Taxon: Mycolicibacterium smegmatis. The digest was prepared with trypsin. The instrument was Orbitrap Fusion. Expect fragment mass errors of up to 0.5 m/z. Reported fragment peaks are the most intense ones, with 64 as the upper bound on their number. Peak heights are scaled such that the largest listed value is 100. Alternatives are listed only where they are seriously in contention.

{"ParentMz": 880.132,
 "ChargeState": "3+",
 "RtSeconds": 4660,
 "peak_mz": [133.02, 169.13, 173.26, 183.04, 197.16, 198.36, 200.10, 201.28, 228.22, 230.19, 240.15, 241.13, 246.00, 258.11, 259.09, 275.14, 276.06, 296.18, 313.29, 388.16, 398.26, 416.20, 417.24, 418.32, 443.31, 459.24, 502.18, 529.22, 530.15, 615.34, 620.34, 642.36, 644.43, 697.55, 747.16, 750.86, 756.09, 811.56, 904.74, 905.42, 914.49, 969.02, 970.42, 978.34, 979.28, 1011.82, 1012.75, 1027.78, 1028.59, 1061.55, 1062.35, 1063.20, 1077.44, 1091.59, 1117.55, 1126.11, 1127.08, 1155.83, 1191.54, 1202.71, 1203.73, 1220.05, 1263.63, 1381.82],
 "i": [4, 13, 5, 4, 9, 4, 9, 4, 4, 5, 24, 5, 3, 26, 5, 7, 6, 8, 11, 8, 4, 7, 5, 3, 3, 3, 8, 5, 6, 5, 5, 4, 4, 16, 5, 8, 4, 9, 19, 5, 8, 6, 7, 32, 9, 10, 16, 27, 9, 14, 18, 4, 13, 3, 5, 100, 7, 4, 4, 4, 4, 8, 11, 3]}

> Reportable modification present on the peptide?
Modifications to report: none.

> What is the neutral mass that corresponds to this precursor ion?
Using (m/z − 1.00728) × 3, the mass is 2637.374 Da.

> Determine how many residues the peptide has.
Residues: 22.

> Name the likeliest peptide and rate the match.
* LSGMPVVFWLDTERPHEVELRK (confident)

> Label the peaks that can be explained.
173.26 a2+, 183.04 b2-H2O+, 230.19 a3+, 240.15 b3-H2O+, 258.11 b3+, 398.26 y3-H2O+, 644.43 y5+, 697.55 y11++, 750.86 y18+++, 811.56 y13++, 904.74 y14++, 969.02 y15-H2O++, 978.34 y15++, 1027.78 y16++, 1077.44 y17++, 1220.05 y20++, 1263.63 y21++

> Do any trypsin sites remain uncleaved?
1, after R21.